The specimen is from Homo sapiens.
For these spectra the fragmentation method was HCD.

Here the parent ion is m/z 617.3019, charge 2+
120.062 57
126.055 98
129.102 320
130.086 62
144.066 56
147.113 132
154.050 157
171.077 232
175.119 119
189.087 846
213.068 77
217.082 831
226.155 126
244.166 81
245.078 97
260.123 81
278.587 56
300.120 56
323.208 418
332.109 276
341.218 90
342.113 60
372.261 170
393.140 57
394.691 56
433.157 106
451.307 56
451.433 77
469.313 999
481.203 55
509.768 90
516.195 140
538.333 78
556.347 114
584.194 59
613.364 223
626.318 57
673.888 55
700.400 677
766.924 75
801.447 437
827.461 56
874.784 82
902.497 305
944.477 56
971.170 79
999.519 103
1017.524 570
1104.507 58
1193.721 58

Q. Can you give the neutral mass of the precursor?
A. 1232.589 Da, obtained as 2 × (m/z − 1.00728).

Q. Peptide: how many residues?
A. It has 12 residues.

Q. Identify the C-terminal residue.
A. Lysine (K).

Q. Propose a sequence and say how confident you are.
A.
1. SEDTTSGSPPKK (confidence 99%)

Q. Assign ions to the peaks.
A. 147.11 is y1, 372.26 is y3, 469.31 is y4, 556.35 is y5, 613.36 is y6, 700.40 is y7, 801.45 is y8, 902.50 is y9, 1017.52 is y10, 217.08 is b2, 332.11 is b3, 433.16 is b4, 129.10 is y1-H2O, 130.09 is y1-NH3, 538.33 is y5-H2O, 999.52 is y10-H2O, 516.20 is b5-H2O, 189.09 is a2, 226.16 is internal-PK, 245.08 is internal-ED, 323.21 is internal-PPK